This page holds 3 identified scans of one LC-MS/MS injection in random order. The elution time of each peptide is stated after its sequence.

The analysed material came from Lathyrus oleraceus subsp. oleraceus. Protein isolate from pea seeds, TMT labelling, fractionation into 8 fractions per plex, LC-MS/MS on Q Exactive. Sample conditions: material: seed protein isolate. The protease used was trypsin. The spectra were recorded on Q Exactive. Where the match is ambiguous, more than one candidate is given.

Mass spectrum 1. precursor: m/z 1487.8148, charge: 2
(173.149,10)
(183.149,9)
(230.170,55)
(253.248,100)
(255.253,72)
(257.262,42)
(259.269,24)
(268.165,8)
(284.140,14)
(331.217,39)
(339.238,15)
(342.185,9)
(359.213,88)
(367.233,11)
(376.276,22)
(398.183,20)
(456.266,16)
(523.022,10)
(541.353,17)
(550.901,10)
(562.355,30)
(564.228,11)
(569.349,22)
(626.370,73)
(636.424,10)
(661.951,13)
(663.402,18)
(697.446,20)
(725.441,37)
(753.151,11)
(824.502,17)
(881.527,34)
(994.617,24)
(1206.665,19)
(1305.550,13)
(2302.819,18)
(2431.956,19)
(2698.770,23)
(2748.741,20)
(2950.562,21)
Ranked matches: {"(+229.16)-EPIGVVGLITPWNYPMLMATWK(+229.16)": "99%"}
Fragment matches:
- 376.276: y1
- 562.355: y2
- 663.402: y3
- 1206.665: y8
- 359.213: b1
- 456.266: b2
- 569.349: b3
- 626.370: b4
- 725.441: b5
- 824.502: b6
- 881.527: b7
- 994.617: b8
- 331.217: a1
- 541.353: a3
- 697.446: a5
- 268.165: int(PIG)
- 284.140: int(PW)
- 342.185: int(PML)
- 367.233: int(PIGV)
- 398.183: int(PWN)
- 230.170: whole tag
Recorded at 106.3 min

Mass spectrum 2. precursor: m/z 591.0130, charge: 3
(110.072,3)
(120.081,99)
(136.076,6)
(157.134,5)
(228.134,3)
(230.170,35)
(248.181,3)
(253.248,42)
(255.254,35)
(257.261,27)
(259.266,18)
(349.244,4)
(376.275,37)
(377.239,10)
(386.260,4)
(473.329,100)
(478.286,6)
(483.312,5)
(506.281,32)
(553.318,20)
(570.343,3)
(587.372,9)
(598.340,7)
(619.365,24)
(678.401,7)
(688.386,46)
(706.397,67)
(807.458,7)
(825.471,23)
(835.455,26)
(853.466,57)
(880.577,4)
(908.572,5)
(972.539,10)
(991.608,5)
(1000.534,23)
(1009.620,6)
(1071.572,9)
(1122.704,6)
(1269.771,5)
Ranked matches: {"(+229.16)-FELSFFALNPK(+229.16)": "99%"}
Fragment matches:
- 376.275: y1
- 473.329: y2
- 587.372: y3
- 377.239: b1
- 506.281: b2
- 619.365: b3
- 706.397: b4
- 853.466: b5
- 1000.534: b6
- 1071.572: b7
- 570.343: y3-NH3
- 688.386: b4-H2O
- 835.455: b5-H2O
- 349.244: a1
- 478.286: a2
- 678.401: a4
- 825.471: a5
- 972.539: a6
- 228.134: int(LN)
- 120.081: imm(F)
- 230.170: whole tag
Recorded at 85.1 min

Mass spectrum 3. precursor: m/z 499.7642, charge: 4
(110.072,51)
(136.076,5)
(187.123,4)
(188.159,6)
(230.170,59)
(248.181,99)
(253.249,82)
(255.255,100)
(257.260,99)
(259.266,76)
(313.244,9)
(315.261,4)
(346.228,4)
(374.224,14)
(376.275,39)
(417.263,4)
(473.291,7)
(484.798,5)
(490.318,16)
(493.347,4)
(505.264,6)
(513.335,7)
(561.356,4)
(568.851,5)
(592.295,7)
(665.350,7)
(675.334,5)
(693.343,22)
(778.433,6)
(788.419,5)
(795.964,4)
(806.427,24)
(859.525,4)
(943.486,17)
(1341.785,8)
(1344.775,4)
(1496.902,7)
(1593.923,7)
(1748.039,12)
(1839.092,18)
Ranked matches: {"(+229.16)-GSMSTIHYNTNANK(+229.16)": "99%"}
Fragment matches:
- 376.275: y1
- 490.318: y2
- 561.356: y3
- 374.224: b2
- 505.264: b3
- 592.295: b4
- 693.343: b5
- 806.427: b6
- 943.486: b7
- 473.291: y2-NH3
- 675.334: b5-H2O
- 788.419: b6-H2O
- 346.228: a2
- 665.350: a5
- 778.433: a6
- 110.072: imm(H)
- 136.076: imm(Y)
- 230.170: whole tag
Recorded at 33.5 min